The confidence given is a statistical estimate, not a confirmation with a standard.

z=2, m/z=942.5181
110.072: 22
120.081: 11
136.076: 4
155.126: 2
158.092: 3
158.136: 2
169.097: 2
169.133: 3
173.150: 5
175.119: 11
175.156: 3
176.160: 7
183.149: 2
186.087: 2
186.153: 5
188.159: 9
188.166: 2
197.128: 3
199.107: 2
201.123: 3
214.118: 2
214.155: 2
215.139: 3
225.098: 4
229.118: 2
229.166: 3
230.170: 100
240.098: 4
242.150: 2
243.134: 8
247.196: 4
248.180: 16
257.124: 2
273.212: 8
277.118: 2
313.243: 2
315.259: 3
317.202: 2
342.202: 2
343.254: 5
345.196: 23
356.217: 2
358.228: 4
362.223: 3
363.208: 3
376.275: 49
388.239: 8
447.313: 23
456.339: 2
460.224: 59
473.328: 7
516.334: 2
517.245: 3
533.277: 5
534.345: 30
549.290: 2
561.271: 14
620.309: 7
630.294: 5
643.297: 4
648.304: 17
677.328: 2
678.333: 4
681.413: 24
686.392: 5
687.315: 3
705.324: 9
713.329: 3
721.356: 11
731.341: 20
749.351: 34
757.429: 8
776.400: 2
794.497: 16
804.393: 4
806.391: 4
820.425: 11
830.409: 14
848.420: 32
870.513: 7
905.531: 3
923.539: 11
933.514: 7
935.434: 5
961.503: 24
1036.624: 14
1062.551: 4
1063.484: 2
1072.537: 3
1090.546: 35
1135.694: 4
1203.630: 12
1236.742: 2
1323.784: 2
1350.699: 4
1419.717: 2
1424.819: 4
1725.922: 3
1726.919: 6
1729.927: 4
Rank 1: [TMT6plex]-DDTSTVLELFSAK[TMT6plex] (prob. 99%)
Modifications: a TMT 6/10/11-plex tag on the N-terminus and a TMT 6/10/11-plex tag on K13
Chemical formula: C78[13C]8H140N16[15N]2O28
Theoretical neutral mass: 1883.0294 Da
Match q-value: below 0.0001
Stretches of unproven order: none
Matched peaks:
120.081 Imm-F
201.123 int. TV
215.139 int. LE-CO
230.170 intact tag
243.134 int. LE
317.202 a1
342.202 int. VLE
345.196 b1
356.217 int. LEL
376.275 y1
447.313 y2
460.224 b2
516.334 y3-H2O
533.277 a3
534.345 y3
561.271 b3
620.309 a4
630.294 b4-H2O
648.304 b4
681.413 y4
721.356 a5
731.341 b5-H2O
749.351 b5
794.497 y5
820.425 a6
830.409 b6-H2O
848.420 b6
905.531 y6-H2O
923.539 y6
933.514 prec-H2O++
961.503 b7
1036.624 y7
1062.551 a8
1072.537 b8-H2O
1090.546 b8
1135.694 y8
1203.630 b9
1236.742 y9
1323.784 y10
1350.699 b10
1419.717 b11-H2O
1424.819 y11

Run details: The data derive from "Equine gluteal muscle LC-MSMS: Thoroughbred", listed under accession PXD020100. The material is from Equus caballus. The study asks which muscle proteins and pathways underlie susceptibility to recurrent exertional rhabdomyolysis in Thoroughbred racehorses. Gluteus medius biopsies from race-trained mares taken after exercise were compared between healthy controls and RER-susceptible horses (between episodes) by TMT-labelled quantitative proteomics; dantrolene-treated susceptible horses were studied by RNA-seq. The single deposited run is a merged TMT11 multiplex containing all samples. Sample conditions: strain: Thoroughbred; material: gluteus medius muscle; mixed groups: 5 RER-susceptible and 5 control horses in one TMT11 multiplex. Proteins were proteolysed with trypsin. Instrument used: Q Exactive HF.